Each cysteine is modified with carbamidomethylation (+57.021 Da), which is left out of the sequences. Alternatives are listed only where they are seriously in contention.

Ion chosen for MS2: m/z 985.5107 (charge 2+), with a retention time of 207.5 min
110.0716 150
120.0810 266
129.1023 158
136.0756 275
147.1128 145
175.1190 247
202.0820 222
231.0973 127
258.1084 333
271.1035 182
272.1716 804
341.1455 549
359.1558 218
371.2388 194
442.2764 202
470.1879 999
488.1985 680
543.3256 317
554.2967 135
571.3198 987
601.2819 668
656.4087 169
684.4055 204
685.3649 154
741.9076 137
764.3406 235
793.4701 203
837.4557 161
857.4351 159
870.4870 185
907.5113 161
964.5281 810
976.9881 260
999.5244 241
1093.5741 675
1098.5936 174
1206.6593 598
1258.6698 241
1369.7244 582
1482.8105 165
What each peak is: 110.0716 immonium H; 136.0756 immonium Y; 175.1190 y1+; 231.0973 internal-TE; 258.1084 b2+; 272.1716 y2+; 341.1455 b3-H2O+; 359.1558 b3+; 371.2388 y3+; 442.2764 y4+; 470.1879 b4-H2O+; 488.1985 b4+; 543.3256 y5+; 601.2819 b5+; 656.4087 y6+; 685.3649 y12++; 741.9076 y13++; 764.3406 b6+; 793.4701 y7+; 907.5113 y8+; 964.5281 y9+; 976.9881 parent-NH3++; 1093.5741 y10+; 1206.6593 y11+; 1369.7244 y12+; 1482.8105 y13+
Putative peptide: [Carbamyl]-DVTELYLEGNHLTAVPR
Posterior probability: 90%
Modified residues: carbamylation on the N-terminus
Theoretical neutral mass: 1968.9905 Da
Error: +8.3 ppm
Matched intensity: 74%
Organism: Homo sapiens
Observed mass: 1969.007 Da

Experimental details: Sample origin: Homo sapiens. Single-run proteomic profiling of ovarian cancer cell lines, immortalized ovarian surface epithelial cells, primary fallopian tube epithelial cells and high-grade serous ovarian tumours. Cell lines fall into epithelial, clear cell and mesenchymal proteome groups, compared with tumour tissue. Experimental condition: material: cell line; strain: KURAMOCHI. The enzyme used for digestion was trypsin. Acquired with HCD fragmentation.